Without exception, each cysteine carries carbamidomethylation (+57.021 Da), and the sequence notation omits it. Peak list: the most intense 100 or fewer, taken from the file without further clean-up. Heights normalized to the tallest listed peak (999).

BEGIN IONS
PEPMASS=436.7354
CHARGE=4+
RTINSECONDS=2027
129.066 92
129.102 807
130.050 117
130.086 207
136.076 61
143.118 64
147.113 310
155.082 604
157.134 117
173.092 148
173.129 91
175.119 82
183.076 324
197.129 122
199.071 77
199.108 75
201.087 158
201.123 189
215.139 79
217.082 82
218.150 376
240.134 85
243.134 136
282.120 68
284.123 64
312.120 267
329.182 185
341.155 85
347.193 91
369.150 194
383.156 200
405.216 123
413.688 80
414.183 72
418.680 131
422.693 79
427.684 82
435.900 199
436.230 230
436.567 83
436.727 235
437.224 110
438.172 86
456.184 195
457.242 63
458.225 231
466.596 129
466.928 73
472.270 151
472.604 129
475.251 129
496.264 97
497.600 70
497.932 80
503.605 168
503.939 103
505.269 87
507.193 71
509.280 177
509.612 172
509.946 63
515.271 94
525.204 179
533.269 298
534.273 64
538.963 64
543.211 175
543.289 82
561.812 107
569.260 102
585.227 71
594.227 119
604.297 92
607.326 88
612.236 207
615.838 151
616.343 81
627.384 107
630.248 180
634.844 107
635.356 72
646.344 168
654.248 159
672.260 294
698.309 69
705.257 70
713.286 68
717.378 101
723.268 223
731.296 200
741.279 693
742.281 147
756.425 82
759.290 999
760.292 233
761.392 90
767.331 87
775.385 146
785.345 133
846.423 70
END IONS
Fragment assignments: 147.113 y1; 218.150 y2; 347.193 y3; 475.251 y4; 604.297 y5; 717.378 y6; 846.423 y7; 615.838 y10(2+); 472.270 y12(3+); 538.963 y14(3+); 201.087 b2; 533.269 b14(3+); 129.102 y1-18; 130.086 y1-17; 201.123 y2-17; 329.182 y3-18; 457.242 y4-18; 458.225 y4-17; 607.326 y10-17(2+); 183.076 b2-18; 312.120 b3-18; 383.156 b4-18; 505.269 b9-18(2+); 561.812 b10-18(2+); 173.092 a2; 472.604 y12(3+) iso1; 616.343 y10(2+) iso1
Proposed peptide: EAEALKQKELEQEAK
Confidence: 99%
Modifications: none | Molecular formula: C74H126N20O28 | Error: +4.3 ppm | Explained intensity: 32% | Protein: Microfibrillar-associated protein 1 (MFAP1, P55081) | Protein positions: 216-230 | Species: Homo sapiens | Measured neutral mass: 1742.912 Da

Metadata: The sample was prepared from Homo sapiens. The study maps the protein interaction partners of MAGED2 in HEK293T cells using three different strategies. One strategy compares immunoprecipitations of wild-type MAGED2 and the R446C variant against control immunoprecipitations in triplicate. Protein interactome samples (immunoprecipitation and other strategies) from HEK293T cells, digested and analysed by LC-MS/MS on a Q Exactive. Recorded for this sample: strain: HEK293T; material: cells. Digested with trypsin. Peptide fragmentation: HCD.